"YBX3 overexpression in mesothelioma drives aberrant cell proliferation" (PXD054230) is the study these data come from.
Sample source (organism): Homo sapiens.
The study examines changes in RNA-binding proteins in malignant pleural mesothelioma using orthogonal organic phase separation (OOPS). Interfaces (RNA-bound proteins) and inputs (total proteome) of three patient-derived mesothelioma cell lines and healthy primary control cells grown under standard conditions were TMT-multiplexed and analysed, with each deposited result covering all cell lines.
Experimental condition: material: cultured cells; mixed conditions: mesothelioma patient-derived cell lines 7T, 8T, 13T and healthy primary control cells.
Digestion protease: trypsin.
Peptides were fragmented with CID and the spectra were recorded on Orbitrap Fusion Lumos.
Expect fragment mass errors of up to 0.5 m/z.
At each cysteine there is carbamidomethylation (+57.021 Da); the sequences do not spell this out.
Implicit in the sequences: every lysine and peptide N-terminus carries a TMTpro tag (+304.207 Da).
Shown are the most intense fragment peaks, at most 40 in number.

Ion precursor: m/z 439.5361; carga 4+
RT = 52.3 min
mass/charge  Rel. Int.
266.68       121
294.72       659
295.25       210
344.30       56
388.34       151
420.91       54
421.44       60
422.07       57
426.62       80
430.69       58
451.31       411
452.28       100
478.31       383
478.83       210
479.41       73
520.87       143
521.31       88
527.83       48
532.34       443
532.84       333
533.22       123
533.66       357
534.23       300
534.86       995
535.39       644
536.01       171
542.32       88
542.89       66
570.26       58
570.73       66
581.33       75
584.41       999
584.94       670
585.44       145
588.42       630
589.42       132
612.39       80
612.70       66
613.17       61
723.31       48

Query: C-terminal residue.
The residue is lysine (K).

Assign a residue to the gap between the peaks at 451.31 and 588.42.
Measured gap 137.11 versus residue mass 137.06: a match to histidine (H).

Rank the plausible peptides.
#1 ARPVINIVHK 0.99

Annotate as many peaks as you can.
584.41 [b8++], 534.86 [b7++], 294.72 [y2++], 588.42 [y2], 532.34 [b2], 451.31 [y1], 478.31 [b6++], 589.42 [y2 M+1], 266.68 [b2++], 452.28 [y1 M+1], 421.44 [b5++], 344.30 [y3++]

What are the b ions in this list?
b2, b5, b6, b7 and b8.

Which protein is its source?
Integrin alpha-3 (ITGA3, P26006), residues 462 to 471.

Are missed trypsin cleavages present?
None.

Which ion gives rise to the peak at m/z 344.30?
The identity of the m/z 344.30 peak is y3++: the last 3 residues (VHK), charge 2+.